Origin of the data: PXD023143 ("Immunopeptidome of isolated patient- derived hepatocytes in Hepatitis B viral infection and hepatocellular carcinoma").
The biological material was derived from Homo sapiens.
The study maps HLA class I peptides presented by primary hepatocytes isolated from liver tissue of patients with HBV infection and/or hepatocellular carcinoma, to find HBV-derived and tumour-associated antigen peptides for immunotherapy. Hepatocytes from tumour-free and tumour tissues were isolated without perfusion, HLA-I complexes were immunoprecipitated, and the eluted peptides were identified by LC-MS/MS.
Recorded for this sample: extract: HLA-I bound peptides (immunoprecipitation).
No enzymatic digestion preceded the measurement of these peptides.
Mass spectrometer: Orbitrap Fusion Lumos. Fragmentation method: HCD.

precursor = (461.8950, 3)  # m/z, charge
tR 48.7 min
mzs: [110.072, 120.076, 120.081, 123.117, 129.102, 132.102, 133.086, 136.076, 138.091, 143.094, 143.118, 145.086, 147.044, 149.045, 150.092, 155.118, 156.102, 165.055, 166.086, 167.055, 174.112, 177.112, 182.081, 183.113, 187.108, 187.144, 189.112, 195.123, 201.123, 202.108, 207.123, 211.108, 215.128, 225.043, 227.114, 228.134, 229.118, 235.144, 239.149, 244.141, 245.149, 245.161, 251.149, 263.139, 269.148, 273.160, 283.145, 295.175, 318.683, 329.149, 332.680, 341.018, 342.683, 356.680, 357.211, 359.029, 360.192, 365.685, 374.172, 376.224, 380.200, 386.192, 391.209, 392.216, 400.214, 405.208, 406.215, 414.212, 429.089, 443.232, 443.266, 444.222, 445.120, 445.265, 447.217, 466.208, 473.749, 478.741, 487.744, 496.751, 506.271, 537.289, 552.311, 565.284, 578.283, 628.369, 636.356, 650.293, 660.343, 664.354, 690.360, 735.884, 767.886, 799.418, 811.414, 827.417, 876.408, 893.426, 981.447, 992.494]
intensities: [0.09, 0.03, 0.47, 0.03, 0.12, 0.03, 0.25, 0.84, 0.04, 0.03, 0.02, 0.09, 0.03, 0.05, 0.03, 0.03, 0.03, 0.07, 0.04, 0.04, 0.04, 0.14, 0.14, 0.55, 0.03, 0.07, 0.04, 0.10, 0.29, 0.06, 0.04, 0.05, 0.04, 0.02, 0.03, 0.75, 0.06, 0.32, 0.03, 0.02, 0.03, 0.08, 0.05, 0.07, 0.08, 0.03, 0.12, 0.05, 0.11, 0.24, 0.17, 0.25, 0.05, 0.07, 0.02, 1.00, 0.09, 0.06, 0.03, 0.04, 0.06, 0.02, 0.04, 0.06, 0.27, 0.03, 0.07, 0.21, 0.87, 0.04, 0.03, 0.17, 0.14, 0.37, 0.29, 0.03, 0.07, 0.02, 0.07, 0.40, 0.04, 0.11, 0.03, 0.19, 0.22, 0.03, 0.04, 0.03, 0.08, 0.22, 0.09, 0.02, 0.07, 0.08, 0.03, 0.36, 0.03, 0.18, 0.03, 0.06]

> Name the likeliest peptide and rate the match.
EVYVSRPSHFY 0.99

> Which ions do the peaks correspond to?
182.081 -> y1; 329.149 -> y2; 466.208 -> y3; 650.293 -> y5; 893.426 -> y7; 447.217 -> y7^2+; 992.494 -> y8; 496.751 -> y8^2+; 229.118 -> b2; 578.283 -> b5; 876.408 -> y7-NH3; 487.744 -> y8-H2O^2+; 211.108 -> b2-H2O; 374.172 -> b3-H2O; 201.123 -> a2; 506.271 -> internal YVSR; 110.072 -> immonium H; 120.081 -> immonium F; 136.076 -> immonium Y

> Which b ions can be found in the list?
b2 and b5.

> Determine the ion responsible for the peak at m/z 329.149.
The peak at m/z 329.149 is assigned to y2, which represents the last 2 residues (FY), charge 1+.

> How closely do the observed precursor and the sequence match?
Calculated m/z: 461.8946; error: +0.9 ppm.